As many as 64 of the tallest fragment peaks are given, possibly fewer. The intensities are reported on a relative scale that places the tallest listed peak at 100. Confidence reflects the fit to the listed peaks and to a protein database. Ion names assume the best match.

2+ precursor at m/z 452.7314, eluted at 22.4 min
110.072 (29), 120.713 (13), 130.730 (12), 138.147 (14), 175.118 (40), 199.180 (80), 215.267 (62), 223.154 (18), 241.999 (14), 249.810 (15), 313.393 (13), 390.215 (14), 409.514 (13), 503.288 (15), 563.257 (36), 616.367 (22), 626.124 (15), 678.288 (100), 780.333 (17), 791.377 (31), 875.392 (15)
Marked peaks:
175.118,y1
199.180,a2
563.257,y4
678.288,y5
791.377,y6
Call: LLDC(cam)VER (prob. 99%)
Modifications: carbamidomethylation on C4; Share of listed intensity explained: 49%; Bonds covered: 4 of 6; From protein: 3-methyl-2-oxobutanoate dehydrogenase subunit beta (bkdB, P9WIS1); Taxon: Mycobacterium tuberculosis; Residues the ladder does not order: C4-E6

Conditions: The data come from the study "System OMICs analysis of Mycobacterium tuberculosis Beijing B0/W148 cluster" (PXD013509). This sample is of Mycobacterium tuberculosis origin. Experimental condition: material: cells; medium: Middlebrook 7H9 with OADC; extract: whole-cell lysate, in-gel trypsin digest. Proteins were digested with trypsin. Instrument for these spectra: Q Exactive.